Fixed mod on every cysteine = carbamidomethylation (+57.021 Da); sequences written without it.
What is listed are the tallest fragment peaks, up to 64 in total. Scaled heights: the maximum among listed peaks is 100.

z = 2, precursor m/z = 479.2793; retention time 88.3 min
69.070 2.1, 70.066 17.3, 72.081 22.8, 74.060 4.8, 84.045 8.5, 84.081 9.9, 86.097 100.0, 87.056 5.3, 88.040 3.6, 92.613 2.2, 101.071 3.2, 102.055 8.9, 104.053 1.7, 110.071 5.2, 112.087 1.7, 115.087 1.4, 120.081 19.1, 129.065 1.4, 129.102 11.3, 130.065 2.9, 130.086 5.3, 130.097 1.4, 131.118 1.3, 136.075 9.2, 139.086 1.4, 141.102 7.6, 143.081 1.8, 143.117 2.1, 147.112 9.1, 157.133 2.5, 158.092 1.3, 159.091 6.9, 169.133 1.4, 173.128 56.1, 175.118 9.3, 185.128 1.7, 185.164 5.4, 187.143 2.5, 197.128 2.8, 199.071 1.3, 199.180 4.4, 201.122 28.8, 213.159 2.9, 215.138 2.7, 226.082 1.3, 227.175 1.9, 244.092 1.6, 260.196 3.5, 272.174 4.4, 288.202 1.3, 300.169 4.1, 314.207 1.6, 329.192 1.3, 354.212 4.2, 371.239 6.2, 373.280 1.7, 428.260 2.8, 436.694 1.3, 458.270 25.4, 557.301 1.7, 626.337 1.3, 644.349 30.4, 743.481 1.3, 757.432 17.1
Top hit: SIIWSPVR
Assignment confidence: 98%
Modified residues: none
Theoretical neutral mass: 956.5444 Da
Error: -0.3 ppm
Bond coverage: 5 of 7
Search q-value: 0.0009
Fragment matches: 70.07 P immonium, 72.08 V immonium, 86.10 L/I immonium, 112.09 R-NH3 immonium, 158.09 y1-NH3, 159.09 W immonium, 169.13 internal PV-CO, 173.13 a2, 175.12 y1, 197.13 internal PV, 199.18 internal II-CO, 201.12 b2, 227.18 internal II, 272.17 internal IW-CO, 300.17 internal IW, 314.21 b3, 354.21 y3-NH3, 371.24 y3, 458.27 y4, 626.34 y5-H2O, 644.35 y5, 757.43 y6

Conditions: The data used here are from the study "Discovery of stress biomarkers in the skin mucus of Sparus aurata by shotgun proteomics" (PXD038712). Origin (species): Sparus aurata. Digest: trypsin. The data come from Q Exactive.